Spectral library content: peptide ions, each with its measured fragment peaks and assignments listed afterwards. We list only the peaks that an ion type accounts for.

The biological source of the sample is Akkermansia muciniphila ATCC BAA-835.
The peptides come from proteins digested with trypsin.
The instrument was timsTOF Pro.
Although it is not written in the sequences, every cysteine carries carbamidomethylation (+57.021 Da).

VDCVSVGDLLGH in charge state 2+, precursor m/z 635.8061
<pre>
213.096=6 <y2>,
326.183=4 <y3>,
375.132=19 <b3>,
462.161=6 <internal DCVS>,
474.196=7 <b4>,
528.760=20 <y10^2>,
543.222=12 <b5-18>,
554.289=6 <y5>,
561.230=12 <b5>,
586.270=5 <y11^2>,
611.313=47 <y6>,
626.808=4 <parent-18^2>,
642.297=6 <b6-18>,
710.382=20 <y7>,
779.411=8 <y8-18>,
797.413=100 <y8>,
896.472=19 <y9>
</pre>
Chance of being right: 0.99